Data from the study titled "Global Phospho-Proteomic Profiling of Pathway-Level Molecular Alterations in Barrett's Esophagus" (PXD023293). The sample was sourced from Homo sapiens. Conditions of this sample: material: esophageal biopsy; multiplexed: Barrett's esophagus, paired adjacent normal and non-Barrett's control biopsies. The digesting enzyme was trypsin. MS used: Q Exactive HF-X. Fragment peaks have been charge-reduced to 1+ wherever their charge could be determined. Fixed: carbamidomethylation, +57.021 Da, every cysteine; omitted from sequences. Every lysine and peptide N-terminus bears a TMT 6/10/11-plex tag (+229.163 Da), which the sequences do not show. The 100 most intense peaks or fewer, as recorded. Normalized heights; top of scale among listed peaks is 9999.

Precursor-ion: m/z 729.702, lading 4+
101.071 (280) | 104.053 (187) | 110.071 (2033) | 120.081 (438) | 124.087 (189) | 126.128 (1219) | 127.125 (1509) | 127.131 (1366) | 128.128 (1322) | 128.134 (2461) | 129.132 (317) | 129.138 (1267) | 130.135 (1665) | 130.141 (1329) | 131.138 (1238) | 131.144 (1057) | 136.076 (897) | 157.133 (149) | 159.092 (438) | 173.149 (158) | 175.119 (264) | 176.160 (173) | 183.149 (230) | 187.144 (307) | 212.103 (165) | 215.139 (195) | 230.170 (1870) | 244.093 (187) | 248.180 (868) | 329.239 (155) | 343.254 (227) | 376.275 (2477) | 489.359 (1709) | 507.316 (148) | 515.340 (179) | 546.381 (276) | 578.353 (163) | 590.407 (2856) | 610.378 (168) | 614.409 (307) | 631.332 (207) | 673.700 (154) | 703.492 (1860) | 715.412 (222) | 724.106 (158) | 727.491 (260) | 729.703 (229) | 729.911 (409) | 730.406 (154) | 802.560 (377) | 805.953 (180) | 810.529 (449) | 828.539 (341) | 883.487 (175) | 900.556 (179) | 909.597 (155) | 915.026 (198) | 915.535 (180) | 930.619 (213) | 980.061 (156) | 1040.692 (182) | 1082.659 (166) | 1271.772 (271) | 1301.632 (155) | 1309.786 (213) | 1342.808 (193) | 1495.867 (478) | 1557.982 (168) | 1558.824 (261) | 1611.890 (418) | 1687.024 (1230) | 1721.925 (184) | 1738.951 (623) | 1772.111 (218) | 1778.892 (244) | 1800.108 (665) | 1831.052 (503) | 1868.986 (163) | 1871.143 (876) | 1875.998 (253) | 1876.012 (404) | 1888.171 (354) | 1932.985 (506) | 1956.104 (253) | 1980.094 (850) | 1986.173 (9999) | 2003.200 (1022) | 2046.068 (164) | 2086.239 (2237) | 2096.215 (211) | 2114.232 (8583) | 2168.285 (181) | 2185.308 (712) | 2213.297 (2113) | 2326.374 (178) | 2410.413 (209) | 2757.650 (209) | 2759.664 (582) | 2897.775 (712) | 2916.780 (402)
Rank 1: LLKEEKEELADQVLTLK (prob. 99%)
Cleavages seen: 11 of 16
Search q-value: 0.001
Neutral mass: 2914.779 Da
Order not fixed by the main ion series: L2-E7
Identified fragments:
ion	m/z
imm Q	101.071
reporter ion	126.128
reporter ion	127.125
reporter ion	127.131
reporter ion	128.128
reporter ion	128.134
reporter ion	129.132
reporter ion	129.138
reporter ion	130.135
reporter ion	130.141
reporter ion	131.138
reporter ion	131.144
int. LT-CO	187.144
int. LT	215.139
intact tag	230.170
int. DQ	244.093
b1	343.254
y1	376.275
y2	489.359
y3	590.407
y4	703.492
precursor⁴⁺	729.703
y5	802.560
b9²⁺	900.556
y6	930.619
b7	1557.982
b8	1687.024
a9	1772.111
b9	1800.108
b10	1871.143
b11	1986.173
a12	2086.239
b12-H2O	2096.215
b12	2114.232
a13	2185.308
b13	2213.297
b14	2326.374
b15-NH3	2410.413